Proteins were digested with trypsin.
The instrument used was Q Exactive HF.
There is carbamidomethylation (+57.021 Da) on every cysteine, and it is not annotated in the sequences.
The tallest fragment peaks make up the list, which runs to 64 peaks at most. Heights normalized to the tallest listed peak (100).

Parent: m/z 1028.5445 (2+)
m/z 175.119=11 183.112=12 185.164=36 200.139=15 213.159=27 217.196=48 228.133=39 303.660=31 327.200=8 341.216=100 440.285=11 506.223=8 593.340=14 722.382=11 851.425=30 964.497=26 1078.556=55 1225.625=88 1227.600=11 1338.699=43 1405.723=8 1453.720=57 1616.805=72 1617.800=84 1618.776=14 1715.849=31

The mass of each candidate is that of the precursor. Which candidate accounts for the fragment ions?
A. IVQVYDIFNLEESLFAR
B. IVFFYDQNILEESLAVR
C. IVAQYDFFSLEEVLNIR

IVQVYDIFNLEESLFAR, option A.

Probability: 99%
Peaks accounted for:
175.12 → y1
185.16 → a2
200.14 → int VQ-CO
213.16 → b2
228.13 → int VQ
327.20 → int VQV
341.22 → b3
440.29 → b4
506.22 → int QVYD
593.34 → y5
722.38 → y6
851.43 → y7
964.50 → y8
1078.56 → y9
1225.63 → y10
1338.70 → y11
1453.72 → y12
1616.81 → y13
1617.80 → y13 13C
1715.85 → y14